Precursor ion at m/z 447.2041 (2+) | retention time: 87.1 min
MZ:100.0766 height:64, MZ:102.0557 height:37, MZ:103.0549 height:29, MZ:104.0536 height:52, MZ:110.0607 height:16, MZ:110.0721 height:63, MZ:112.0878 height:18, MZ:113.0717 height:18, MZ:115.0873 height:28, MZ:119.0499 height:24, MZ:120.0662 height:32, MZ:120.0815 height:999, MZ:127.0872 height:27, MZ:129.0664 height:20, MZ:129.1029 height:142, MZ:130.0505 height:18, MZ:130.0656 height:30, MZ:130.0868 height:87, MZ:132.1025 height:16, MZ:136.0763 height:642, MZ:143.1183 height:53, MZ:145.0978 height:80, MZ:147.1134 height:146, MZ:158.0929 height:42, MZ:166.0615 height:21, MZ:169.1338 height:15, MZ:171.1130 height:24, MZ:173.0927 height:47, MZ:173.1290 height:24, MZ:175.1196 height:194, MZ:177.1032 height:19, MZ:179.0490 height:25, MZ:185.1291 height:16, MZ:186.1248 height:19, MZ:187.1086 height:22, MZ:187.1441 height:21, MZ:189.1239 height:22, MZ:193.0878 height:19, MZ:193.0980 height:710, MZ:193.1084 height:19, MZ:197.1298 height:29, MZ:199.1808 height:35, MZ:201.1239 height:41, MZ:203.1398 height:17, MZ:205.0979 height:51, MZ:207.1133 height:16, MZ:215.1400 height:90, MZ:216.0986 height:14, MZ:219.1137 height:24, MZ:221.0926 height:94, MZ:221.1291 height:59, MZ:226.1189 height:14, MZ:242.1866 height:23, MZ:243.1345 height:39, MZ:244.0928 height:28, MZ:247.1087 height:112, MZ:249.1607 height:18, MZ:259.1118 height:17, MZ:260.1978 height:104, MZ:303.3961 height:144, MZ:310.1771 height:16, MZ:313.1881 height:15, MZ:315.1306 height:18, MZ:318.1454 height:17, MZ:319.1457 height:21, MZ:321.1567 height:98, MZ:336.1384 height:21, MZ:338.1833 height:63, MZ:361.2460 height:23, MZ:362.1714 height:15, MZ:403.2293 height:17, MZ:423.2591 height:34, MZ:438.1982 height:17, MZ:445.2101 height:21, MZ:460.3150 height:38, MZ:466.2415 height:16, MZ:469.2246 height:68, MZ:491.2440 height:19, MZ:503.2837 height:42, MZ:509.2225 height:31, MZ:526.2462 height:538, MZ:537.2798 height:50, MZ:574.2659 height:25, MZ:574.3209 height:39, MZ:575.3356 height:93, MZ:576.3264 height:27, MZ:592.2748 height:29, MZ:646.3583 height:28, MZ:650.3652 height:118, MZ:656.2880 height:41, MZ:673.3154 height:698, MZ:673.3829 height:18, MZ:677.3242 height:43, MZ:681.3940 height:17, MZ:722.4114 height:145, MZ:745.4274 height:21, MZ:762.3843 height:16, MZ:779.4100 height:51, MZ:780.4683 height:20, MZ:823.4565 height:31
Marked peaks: 175.1196: y1, 338.1833: y2, 469.2246: y3, 526.2462: y4, 673.3154: y5, 221.0926: b2, 158.0929: y1-NH3, 321.1567: y2-NH3, 509.2225: y4-NH3, 656.2880: y5-NH3, 193.0980: a2, 438.1982: precursor-H2O++, 177.1032: internal FG-CO, 205.0979: internal FG, 336.1384: internal FGM, 104.0536: M immonium, 112.0878: R-NH3 immonium, 120.0815: F immonium, 136.0763: Y immonium
Possible sequences:
1. GYFGMYR [98%]
Modifications: none
Calculated monoisotopic mass: 892.3902 Da
Precursor error: +3.9 ppm
Explained intensity: 58%
Bond coverage: 5 of 6
Order not shown by the fragments: G1-Y2

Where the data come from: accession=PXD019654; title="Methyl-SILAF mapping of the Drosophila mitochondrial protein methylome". The sample originates from Drosophila melanogaster. The peptides come from proteins digested with trypsin. MS/MS fragmentation: HCD.